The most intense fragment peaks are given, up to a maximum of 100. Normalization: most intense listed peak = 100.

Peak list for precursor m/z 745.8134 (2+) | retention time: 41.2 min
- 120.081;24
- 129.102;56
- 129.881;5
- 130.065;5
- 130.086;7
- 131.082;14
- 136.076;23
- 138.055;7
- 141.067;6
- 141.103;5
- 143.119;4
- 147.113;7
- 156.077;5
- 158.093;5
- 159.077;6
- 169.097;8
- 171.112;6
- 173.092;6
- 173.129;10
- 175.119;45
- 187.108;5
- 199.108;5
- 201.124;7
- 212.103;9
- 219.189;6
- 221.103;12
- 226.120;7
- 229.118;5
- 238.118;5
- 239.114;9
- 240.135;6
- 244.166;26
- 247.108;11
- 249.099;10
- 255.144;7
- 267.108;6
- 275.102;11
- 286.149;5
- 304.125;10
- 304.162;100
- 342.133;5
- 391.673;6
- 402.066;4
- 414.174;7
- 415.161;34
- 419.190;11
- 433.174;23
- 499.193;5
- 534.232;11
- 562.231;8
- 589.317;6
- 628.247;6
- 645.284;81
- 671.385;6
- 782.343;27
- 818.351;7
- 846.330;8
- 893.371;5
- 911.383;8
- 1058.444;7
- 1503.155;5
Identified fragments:
mz,ion
120.081,Imm-F
131.082,internal GT-CO
136.076,Imm-Y
141.067,internal GT-H2O
158.093,y1-NH3
159.077,internal GT
175.119,y1
239.114,internal EH-CO
247.108,a2
249.099,internal EH-H2O
267.108,internal EH
275.102,b2
286.149,y2-H2O
304.125,a3
304.162,y2
391.673,y6^2
414.174,internal FEH
415.161,b4-H2O
419.190,y3
433.174,b4
562.231,b5-H2O
628.247,y5-NH3
645.284,y5
782.343,y6
818.351,a7
846.330,b7
893.371,y7-H2O
911.383,y7
1058.444,y8
Likeliest peptide: [Gln->pyro-Glu]-QYGTFEHPEDER
Estimated confidence: 0.99
Modified residues: cyclisation to pyroglutamate on the N-terminus
Formula: C65H87N17O24
Calculated mass: 1489.6110 Da
Error: +0.8 ppm
Explained intensity: 66%
Backbone bonds with an ion: 8 of 11
Neutral mass: 1489.612 Da
Order not shown by the fragments: Q1-Y2, G3-T4, P8-E9

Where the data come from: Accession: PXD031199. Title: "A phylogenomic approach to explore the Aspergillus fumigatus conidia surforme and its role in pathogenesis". The sample: material: conidial surface peptides (trypsin shaving); medium: potato dextrose agar. The proteins were cleaved with trypsin. Instrument for these spectra: Q Exactive HF.